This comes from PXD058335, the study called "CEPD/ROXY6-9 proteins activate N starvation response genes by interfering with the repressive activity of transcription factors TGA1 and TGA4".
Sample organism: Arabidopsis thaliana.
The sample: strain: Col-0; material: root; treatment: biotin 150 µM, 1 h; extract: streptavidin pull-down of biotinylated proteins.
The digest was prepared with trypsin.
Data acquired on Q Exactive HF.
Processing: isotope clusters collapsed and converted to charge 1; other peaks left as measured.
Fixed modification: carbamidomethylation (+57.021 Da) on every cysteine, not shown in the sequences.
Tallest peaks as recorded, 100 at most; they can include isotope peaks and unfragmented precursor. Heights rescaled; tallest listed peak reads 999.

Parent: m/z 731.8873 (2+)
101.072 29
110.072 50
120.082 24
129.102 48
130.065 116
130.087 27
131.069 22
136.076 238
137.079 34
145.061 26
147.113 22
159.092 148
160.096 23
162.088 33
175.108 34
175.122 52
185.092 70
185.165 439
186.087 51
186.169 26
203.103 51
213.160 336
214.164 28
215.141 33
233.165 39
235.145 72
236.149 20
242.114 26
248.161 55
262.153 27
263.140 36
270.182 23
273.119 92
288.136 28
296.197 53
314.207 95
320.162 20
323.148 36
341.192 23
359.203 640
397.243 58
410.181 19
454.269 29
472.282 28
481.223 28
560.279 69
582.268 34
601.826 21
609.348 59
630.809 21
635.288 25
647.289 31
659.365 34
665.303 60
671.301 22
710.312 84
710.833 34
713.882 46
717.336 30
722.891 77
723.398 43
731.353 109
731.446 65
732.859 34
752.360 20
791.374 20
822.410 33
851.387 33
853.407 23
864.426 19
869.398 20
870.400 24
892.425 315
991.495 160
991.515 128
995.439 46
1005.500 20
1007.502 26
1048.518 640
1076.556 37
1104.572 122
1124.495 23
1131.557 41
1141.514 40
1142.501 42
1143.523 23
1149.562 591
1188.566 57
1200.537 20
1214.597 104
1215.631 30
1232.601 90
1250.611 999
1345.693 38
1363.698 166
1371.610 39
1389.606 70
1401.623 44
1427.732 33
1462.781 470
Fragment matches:
| m/z | ion |
|---|---|
| 110.07 | H immonium |
| 175.11 | TT-CO internal |
| 175.12 | y1 |
| 185.09 | PS internal |
| 185.17 | a2 |
| 186.17 | a2 13C |
| 203.10 | TT internal |
| 213.16 | b2 |
| 214.16 | b2 13C |
| 215.14 | LT internal |
| 262.15 | y2 |
| 296.20 | b3-H2O |
| 314.21 | b3 |
| 341.19 | y3-H2O |
| 359.20 | y3 |
| 397.24 | b4-H2O |
| 454.27 | b5-H2O |
| 472.28 | b5 |
| 609.35 | y5 |
| 722.89 | precursor-H2O++ |
| 723.40 | precursor-H2O++ 13C |
| 892.43 | y8 |
| 991.50 | y9 |
| 1048.52 | y10 |
| 1104.57 | b11 |
| 1131.56 | y11-H2O |
| 1149.56 | y11 |
| 1232.60 | y12-H2O |
| 1250.61 | y12 |
| 1345.69 | y13-H2O |
| 1363.70 | y13 |
Peptide candidates:
- VLTTGVN(-17.03)GELHPSR (confidence 0.70)